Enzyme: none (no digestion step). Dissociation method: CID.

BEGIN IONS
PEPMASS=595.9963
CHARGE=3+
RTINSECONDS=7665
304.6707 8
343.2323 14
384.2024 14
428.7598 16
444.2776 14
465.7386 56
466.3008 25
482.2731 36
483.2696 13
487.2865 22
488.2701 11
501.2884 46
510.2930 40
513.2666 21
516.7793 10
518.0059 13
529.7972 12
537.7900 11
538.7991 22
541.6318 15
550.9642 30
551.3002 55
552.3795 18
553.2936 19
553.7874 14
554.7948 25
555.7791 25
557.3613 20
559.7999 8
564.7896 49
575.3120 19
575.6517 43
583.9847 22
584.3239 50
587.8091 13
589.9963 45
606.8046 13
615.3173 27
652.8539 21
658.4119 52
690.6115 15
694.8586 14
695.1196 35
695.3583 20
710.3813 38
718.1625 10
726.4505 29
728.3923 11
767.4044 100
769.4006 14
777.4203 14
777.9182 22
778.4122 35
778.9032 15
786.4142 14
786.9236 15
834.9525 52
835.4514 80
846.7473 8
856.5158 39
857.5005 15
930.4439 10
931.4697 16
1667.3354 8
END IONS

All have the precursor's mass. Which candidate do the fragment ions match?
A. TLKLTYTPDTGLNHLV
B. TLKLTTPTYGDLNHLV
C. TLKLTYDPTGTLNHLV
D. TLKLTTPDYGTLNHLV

B
b and y ions matched to peaks: 8 for A, 18 for B, 9 for C and 10 for D.

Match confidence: very high
Peak labels: 482.27 [y4] | 710.38 [y6] | 767.40 [y7] | 384.20 [y7²⁺] | 465.74 [y8²⁺] | 564.79 [y10²⁺] | 615.32 [y11²⁺] | 786.41 [y14²⁺] | 343.23 [b3] | 557.36 [b5] | 658.41 [b6] | 856.52 [b8] | 428.76 [b8²⁺] | 510.29 [b9²⁺] | 538.80 [b10²⁺] | 652.85 [b12²⁺] | 778.41 [b14²⁺] | 834.95 [b15²⁺] | 555.78 [y10-H2O²⁺] | 606.80 [y11-NH3²⁺] | 777.42 [y14-H2O²⁺] | 777.92 [y14-NH3²⁺] | 501.29 [b9-H2O²⁺] | 529.80 [b10-H2O²⁺] | 587.81 [b11-NH3²⁺] | 769.40 [b14-H2O²⁺] | 590.00 [prec-H2O³⁺] | 444.28 [int KLTT] | 835.45 [b15²⁺ M+1]